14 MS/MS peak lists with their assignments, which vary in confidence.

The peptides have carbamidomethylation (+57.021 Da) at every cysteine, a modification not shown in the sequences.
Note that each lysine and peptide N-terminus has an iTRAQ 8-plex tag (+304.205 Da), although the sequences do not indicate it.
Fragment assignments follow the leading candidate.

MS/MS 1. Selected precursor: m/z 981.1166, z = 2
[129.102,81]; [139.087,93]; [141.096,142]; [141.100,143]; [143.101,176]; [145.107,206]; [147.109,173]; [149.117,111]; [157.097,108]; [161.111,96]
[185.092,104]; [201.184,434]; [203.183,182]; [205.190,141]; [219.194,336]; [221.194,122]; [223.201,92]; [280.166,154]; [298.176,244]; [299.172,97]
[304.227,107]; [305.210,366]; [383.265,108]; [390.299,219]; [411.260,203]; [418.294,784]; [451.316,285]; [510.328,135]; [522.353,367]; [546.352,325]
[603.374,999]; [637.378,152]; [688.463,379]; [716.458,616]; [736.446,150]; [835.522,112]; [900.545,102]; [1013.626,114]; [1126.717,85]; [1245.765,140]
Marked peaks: 451.316 is y1 +K; 522.353 is y2 +A; 637.378 is y3 +D; 736.446 is y4 +V; 835.522 is y5 +V; 1245.765 is y9; 418.294 is b1 +I; 546.352 is b2 +Q; 603.374 is b3 +G; 716.458 is b4 +I; 900.545 is b6 +PS; 1013.626 is b7 +L; 1126.717 is b8 +I; 390.299 is a1; 688.463 is a4; 157.097 is int PS-CO; 185.092 is int PS; 280.166 is int IPS-H2O; 298.176 is int IPS; 299.172 is int QGI; 411.260 is int IPSL; 510.328 is int PSLIV; 305.210 is cleaved tag
Interpretation: IQGIPSLIVVDAK
Chance of being right: 99%
Mods: only the fixed ones
Matched intensity: 69%
Order not fixed by the main ion series: P5-S6

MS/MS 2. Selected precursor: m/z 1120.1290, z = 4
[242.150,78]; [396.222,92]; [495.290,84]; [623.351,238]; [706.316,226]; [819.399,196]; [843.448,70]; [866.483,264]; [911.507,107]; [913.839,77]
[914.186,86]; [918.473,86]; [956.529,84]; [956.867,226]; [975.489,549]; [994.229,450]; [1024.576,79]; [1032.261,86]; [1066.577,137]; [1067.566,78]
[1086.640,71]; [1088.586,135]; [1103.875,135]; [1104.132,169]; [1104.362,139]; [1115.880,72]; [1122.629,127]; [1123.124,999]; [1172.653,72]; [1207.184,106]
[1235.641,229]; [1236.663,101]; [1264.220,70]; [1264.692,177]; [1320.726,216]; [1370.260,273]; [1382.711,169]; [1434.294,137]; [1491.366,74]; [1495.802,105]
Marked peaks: 866.483 is b5; 1066.577 is b14²⁺; 1123.124 is b15²⁺ +I; 1207.184 is b17²⁺ +PA; 1320.726 is b20²⁺ +GGL; 1370.260 is b21²⁺ +V; 1434.294 is b22²⁺ +Q; 1024.576 is y19-NH3²⁺; 1115.880 is prec-NH3⁴⁺; 396.222 is int PAGGL; 495.290 is int PAGGLV
Interpretation: TFAEIPNGFAAFKEIPAGGLVQLLFFIGVLESSVMR
Chance of being right: 60%
Other candidates: another sequence or form (confidence 40%)

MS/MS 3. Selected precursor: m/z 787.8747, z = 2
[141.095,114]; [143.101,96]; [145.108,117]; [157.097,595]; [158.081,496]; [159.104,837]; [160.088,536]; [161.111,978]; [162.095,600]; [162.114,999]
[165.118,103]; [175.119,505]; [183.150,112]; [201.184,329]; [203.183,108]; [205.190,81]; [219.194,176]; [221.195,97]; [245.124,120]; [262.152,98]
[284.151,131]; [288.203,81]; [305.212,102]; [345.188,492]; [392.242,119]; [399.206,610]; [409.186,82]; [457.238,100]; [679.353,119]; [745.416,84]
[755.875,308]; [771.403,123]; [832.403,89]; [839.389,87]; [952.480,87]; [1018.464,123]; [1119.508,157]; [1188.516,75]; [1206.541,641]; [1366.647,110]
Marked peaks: 175.119 is y1 +R; 262.152 is y2 +S; 409.186 is y3 +M[+15.9949]; 392.242 is b1 +S; 679.353 is b4 +TGE; 839.389 is b5 +C; 952.480 is b6 +L; 245.124 is y2-NH3; 345.188 is y3-CH4SO; 832.403 is y7-CH4SO; 1018.464 is y9-CH4SO; 1119.508 is y10-CH4SO; 755.875 is prec-CH4SO²⁺; 305.212 is cleaved tag
Interpretation: STGECLVDM[+15.9949]SR
Chance of being right: 90%
Mods: oxidation on M9
Matched intensity: 23%
Order not fixed by the main ion series: T2-E4, V7-D8

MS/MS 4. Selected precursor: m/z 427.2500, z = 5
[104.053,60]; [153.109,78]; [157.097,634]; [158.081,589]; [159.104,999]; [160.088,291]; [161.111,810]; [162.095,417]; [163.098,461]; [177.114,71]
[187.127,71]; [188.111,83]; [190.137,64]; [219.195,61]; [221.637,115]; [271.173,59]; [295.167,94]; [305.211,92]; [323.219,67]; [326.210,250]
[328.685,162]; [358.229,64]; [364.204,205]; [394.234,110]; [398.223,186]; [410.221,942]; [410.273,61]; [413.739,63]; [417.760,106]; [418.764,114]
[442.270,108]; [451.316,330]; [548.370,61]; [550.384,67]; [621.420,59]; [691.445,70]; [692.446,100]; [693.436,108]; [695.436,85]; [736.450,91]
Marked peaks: no ion series assigned
Interpretation: not identified

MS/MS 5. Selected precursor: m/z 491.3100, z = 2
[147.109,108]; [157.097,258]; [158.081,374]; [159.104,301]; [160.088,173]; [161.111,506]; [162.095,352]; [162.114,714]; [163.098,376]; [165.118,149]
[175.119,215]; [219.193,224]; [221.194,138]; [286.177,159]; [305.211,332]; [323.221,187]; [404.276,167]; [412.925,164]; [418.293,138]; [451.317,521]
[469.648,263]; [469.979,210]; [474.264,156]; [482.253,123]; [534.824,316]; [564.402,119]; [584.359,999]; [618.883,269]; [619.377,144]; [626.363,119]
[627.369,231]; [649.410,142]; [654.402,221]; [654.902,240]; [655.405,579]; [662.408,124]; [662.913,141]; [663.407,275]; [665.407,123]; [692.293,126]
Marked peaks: no ion series assigned
Interpretation: no confident match

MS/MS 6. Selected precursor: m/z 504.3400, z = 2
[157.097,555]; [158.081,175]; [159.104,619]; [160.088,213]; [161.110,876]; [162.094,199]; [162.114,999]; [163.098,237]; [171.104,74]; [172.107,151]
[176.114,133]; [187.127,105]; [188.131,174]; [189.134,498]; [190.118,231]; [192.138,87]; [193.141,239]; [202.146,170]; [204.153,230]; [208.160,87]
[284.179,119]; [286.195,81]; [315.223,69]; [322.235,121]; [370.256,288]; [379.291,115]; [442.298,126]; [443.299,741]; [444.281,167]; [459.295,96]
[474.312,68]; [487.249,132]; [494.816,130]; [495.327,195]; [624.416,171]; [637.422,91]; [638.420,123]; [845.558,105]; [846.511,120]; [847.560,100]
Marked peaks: no ion series assigned
Interpretation: no reliable match

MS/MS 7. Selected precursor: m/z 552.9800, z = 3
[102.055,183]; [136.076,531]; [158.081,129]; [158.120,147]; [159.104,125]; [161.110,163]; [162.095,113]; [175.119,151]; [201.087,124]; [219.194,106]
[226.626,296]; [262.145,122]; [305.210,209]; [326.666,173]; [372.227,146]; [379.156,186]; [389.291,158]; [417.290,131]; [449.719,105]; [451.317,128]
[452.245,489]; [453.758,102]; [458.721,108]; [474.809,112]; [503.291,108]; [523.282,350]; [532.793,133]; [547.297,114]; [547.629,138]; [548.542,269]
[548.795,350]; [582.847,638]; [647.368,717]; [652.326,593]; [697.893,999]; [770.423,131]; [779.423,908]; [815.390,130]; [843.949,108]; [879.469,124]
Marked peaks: 175.119 is y1 +R; 372.227 is b4²⁺; 453.758 is b5²⁺ +Y; 503.291 is b6²⁺ +V; 547.297 is prec-NH3³⁺; 136.076 is immonium Y; 305.210 is cleaved tag; 547.629 is prec-NH3³⁺ iso1
Interpretation: RNPAYVNSYLR
Chance of being right: 35%
Other candidates: another sequence or form (confidence 65%)

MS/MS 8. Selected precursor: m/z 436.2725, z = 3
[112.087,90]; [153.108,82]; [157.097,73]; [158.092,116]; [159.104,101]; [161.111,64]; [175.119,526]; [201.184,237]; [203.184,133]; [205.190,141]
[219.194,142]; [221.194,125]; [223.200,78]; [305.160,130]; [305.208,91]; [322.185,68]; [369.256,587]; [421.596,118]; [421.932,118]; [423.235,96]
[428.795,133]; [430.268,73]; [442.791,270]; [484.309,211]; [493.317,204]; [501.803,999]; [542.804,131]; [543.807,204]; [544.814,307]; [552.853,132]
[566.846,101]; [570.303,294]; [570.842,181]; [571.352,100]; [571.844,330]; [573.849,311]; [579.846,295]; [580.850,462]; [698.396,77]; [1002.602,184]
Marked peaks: no ion series assigned
Interpretation: no confident match

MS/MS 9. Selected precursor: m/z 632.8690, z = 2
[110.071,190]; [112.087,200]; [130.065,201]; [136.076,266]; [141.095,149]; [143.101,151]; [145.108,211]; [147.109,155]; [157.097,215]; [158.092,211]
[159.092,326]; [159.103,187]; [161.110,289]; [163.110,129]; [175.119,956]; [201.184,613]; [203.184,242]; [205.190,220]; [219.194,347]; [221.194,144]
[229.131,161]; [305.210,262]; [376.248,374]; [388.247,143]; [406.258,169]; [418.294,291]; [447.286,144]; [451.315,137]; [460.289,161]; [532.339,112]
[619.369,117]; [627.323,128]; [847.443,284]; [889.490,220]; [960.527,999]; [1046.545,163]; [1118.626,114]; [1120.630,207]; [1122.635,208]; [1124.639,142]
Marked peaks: 175.119 is y1 +R; 460.289 is y4 +TIA; 847.443 is y7 +NSW; 418.294 is b1 +I; 532.339 is b2 +N; 619.369 is b3 +S; 158.092 is y1-NH3; 229.131 is y2-NH3; 112.087 is immonium R-NH3; 159.092 is immonium W; 305.210 is cleaved tag
Interpretation: INSWTIAR
Chance of being right: 65%
Other candidates: another sequence or form (confidence 35%)

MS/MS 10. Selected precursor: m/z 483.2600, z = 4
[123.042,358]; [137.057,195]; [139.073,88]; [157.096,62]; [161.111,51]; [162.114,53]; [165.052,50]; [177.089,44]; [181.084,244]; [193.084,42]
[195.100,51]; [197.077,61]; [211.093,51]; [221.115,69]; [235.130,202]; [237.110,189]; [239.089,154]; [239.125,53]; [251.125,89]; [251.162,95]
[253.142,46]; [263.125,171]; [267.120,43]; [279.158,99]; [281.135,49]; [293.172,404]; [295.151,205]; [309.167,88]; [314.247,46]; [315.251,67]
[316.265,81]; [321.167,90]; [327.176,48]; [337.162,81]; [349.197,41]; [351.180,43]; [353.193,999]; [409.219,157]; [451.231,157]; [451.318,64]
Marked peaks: no ion series assigned
Interpretation: unknown

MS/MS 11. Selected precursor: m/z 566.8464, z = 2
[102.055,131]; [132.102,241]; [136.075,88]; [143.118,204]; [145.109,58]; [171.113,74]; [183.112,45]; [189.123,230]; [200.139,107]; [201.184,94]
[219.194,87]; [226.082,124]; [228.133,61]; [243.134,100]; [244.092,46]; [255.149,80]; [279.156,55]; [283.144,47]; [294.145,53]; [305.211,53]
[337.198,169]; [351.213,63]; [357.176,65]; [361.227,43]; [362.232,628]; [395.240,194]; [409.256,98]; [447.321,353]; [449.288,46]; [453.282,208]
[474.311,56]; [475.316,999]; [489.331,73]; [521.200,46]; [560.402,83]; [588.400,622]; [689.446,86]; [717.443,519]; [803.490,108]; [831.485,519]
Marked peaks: 132.102 is y1 +L; 189.123 is y2 +G; 362.232 is b1 +G; 475.316 is b2 +I; 588.400 is b3 +L; 717.443 is b4 +E; 831.485 is b5 +N; 171.113 is y2-H2O; 447.321 is a2; 560.402 is a3; 689.446 is a4; 803.490 is a5; 200.139 is int NL-CO; 226.082 is int EN-H2O; 228.133 is int NL; 243.134 is int LE; 244.092 is int EN; 357.176 is int LEN; 102.055 is immonium E; 305.211 is cleaved tag
Interpretation: GILENLGL
Chance of being right: 90%
Mods: only the fixed ones
Matched intensity: 74%
Order not fixed by the main ion series: none

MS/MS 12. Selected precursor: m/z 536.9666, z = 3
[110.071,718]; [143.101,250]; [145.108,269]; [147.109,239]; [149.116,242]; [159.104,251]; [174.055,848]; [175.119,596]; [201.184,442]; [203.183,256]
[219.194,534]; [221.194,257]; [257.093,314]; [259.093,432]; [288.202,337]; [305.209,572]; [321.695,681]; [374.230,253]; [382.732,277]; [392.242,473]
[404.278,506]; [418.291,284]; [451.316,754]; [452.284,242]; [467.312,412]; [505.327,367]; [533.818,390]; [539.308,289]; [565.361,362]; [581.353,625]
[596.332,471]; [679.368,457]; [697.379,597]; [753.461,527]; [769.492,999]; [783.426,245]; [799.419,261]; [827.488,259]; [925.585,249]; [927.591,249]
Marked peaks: no ion series assigned
Interpretation: unassigned

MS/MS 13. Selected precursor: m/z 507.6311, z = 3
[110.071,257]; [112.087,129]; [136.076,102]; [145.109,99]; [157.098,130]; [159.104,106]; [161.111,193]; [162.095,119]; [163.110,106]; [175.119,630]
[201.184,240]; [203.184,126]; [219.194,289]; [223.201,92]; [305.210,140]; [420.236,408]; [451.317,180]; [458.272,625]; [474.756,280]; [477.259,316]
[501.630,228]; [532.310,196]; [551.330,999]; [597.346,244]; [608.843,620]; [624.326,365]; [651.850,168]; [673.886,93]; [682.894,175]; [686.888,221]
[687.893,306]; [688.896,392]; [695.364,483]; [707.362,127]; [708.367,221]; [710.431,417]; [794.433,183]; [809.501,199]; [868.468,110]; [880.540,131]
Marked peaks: 175.119 is y1 +R; 458.272 is y4 +PVS; 551.330 is y10²⁺; 420.236 is b1 +D; 477.259 is b2 +G; 624.326 is b3 +F; 695.364 is b4 +A; 794.433 is b5 +V; 532.310 is b7²⁺ +LR; 673.886 is b10²⁺ +PVS; 597.346 is y5-NH3; 710.431 is y6-NH3; 809.501 is y7-NH3; 880.540 is y8-NH3; 501.630 is prec-H2O³⁺; 112.087 is immonium R-NH3; 305.210 is cleaved tag
Interpretation: DGFAVLRPVSR
Chance of being right: 95%
Mods: only the fixed ones
Matched intensity: 55%
Order not fixed by the main ion series: L6-R7, P8-S10

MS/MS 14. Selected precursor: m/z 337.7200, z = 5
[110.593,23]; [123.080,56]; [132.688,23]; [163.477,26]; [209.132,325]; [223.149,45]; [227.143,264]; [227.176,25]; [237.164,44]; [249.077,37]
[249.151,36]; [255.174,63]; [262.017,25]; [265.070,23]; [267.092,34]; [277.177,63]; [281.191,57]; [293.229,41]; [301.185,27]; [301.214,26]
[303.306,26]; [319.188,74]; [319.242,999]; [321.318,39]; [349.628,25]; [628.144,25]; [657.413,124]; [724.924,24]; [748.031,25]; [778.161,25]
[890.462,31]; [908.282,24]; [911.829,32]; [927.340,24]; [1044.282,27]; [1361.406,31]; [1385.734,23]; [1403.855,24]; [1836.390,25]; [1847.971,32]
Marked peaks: no ion series assigned
Interpretation: no confident match

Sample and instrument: Source species: Phaeodactylum tricornutum. Enzyme: trypsin. Tandem mass spectra were obtained on LTQ Orbitrap Velos.